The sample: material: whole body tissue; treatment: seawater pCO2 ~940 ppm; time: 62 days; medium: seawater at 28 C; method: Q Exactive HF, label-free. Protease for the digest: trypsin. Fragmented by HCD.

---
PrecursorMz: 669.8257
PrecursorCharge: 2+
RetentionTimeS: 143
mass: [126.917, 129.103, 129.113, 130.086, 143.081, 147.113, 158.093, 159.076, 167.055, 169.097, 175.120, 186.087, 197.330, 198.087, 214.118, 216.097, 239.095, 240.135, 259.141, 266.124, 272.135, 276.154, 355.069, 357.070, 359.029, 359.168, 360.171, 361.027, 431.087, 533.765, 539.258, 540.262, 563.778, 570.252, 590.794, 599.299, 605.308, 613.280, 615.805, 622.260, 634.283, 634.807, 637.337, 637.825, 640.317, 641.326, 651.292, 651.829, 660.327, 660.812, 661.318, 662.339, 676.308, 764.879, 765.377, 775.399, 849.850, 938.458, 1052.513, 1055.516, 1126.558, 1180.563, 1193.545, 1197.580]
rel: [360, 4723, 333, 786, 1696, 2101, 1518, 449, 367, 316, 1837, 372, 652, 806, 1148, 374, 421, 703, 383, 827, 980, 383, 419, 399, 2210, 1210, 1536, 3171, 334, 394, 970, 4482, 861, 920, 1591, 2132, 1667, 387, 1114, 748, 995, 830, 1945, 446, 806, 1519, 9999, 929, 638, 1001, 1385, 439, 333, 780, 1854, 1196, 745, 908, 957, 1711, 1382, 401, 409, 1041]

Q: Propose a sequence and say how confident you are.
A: ASGANYSFHKEK, 99%

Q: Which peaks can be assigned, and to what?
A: y1 147.113 | y2 276.154 | y6 775.399 | y7 938.458 | y8 1052.513 | y10 1180.563 | y10^2+ 590.794 | b2 159.076 | b3 216.097 | y1-H2O 129.103 | y1-NH3 130.086 | b3-H2O 198.087 | precursor-H2O^2+ 660.812 | precursor-NH3^2+ 661.318

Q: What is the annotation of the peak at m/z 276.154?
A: m/z 276.154 = y2; the last 2 residues (EK), charge 1+.

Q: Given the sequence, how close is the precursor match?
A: The theoretical m/z is 669.8255, which gives an error of +0.3 ppm.

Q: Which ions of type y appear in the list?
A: y1, y2, y6, y7, y8 and y10.